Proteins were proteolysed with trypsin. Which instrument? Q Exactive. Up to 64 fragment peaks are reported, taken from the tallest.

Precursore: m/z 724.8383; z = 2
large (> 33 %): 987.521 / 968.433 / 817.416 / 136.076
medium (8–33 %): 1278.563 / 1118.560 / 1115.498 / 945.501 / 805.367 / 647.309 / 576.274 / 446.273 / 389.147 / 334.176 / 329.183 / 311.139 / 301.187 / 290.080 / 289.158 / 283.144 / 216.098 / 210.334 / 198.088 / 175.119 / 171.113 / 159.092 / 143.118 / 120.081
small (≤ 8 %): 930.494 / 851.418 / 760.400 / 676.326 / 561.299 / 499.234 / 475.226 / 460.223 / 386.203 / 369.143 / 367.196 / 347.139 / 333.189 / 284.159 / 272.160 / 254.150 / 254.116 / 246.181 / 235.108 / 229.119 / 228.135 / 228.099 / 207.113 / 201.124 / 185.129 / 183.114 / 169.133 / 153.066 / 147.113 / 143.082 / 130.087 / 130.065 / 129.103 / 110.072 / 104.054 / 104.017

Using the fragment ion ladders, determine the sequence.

Neutral precursor mass: 1447.662 Da, from m/z 724.8383 at charge 2+.

Reading the y ions from the C-terminus, with water plus a proton (19.018) as the start:
y1 175.119: +156.101 = R
y3 333.189: +158.070 = a gap that fits A + S, or G + T (order open)
y4 446.273: +113.084 = L/I
y5 561.299: +115.026 = D
y6 676.326: +115.027 = D
y7 805.367: +129.041 = E
y8 968.433: +163.066 = Y
y9 1115.498: +147.065 = F
y10 1278.563: +163.065 = Y
Spacing between the final y ion and MH+: 170.11 = a gap that fits A + V, or G + L/I (order open)

For the b series, read from the N-terminus and start from a proton (1.007):
b2 171.113: +170.106 = a gap that fits A + V, or G + L/I (order open)
b3 334.176: +163.063 = Y

These singly charged ions give only part of the sequence: (170.106 Da)YFYEDDL(158.070 Da)R. Each L may be isoleucine.

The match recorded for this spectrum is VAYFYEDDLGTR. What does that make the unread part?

170.106: VA, 170.106 by calculation
158.070: GT, 158.069 by calculation
Total: 1447.662 Da calculated, 1447.662 Da from the precursor.

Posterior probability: 99%
Assignments:
| m/z | ion |
|---|---|
| 175.119 | y1+ |
| 333.189 | y3+ |
| 446.273 | y4+ |
| 561.299 | y5+ |
| 676.326 | y6+ |
| 805.367 | y7+ |
| 968.433 | y8+ |
| 1115.498 | y9+ |
| 1278.563 | y10+ |
| 171.113 | b2+ |
| 334.176 | b3+ |
| 143.118 | a2+ |
| 201.124 | int. DL-CO |
| 207.113 | int. AY-CO |
| 229.119 | int. DL |
| 235.108 | int. AY |
| 254.150 | int. LGT-H2O |
| 272.160 | int. LGT |
| 283.144 | int. YF-CO |
| 311.139 | int. YF |
| 120.081 | immonium F |
| 136.076 | immonium Y |